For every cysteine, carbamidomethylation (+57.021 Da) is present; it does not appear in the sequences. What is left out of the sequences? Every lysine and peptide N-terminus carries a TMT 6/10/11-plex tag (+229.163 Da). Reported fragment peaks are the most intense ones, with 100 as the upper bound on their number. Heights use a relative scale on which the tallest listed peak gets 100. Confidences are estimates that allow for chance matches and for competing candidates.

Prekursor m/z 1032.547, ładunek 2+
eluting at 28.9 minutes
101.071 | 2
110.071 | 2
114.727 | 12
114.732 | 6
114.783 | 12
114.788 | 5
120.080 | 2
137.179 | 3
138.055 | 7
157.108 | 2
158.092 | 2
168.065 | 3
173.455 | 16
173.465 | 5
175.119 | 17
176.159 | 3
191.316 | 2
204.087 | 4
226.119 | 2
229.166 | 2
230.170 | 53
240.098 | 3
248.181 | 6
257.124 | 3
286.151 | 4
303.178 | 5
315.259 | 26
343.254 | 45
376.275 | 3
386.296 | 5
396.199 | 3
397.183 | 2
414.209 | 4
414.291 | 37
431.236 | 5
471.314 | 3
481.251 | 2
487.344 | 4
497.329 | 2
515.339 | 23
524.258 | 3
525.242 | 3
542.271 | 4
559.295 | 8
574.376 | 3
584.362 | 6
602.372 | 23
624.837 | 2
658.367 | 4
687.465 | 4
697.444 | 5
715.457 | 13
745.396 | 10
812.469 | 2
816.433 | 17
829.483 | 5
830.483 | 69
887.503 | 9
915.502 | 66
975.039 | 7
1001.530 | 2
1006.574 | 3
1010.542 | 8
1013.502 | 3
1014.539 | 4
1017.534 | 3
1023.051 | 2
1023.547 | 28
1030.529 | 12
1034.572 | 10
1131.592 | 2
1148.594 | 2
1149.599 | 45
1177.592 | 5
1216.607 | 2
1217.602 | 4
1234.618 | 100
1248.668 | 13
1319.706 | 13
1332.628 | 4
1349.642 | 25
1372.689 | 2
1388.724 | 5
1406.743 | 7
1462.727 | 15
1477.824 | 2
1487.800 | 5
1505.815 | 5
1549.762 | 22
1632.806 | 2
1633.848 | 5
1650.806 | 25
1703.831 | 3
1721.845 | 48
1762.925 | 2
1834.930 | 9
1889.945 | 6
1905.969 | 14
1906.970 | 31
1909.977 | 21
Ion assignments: immonium Q (101.071), immonium F (120.080), y1-18 (157.108), y1-17 (158.092), y1 (175.119), whole tag (230.170), int. QQ (257.124), y2-17 (286.151), y2 (303.178), a1 (315.259), b1 (343.254), a2 (386.296), y3-17 (414.209), b2 (414.291), y3 (431.236), a3 (487.344), b3-18 (497.329), b3 (515.339), y4-17 (542.271), y4 (559.295), a4 (574.376), b4-18 (584.362), b4 (602.372), y5 (658.367), a5 (687.465), b5-18 (697.444), b5 (715.457), y6 (745.396), b6-18 (812.469), y7 (816.433), b6 (830.483), b7 (887.503), y8 (915.502), a8 (1006.574), y9-17 (1013.502), parent-18(2+) (1023.547), y9 (1030.529), b8 (1034.572), b9-18 (1131.592), b9 (1149.599), y10 (1177.592), y11-18 (1216.607), y11-17 (1217.602), y11 (1234.618), b10 (1248.668), b11 (1319.706), y12-17 (1332.628), y12 (1349.642), b12-18 (1388.724), b12 (1406.743), y13 (1462.727), b13-18 (1487.800), b13 (1505.815), y14 (1549.762), y15-18 (1632.806), y15 (1650.806), y16-18 (1703.831), y16 (1721.845)
Proposed sequence: IATSLDGFDVASVQQQR (confidence 0.99)
Monoisotopic mass: 2063.0850 Da; Bonds covered: 16 of 16; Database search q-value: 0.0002; Measured neutral mass: 2063.079 Da

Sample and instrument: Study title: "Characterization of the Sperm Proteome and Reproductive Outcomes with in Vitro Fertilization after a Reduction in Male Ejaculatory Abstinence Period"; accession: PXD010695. This sample is of Homo sapiens origin. Conditions of this sample: material: sperm from semen; clinical group: normal. Digestion enzyme: trypsin. Data were collected with HCD fragmentation on Orbitrap Fusion.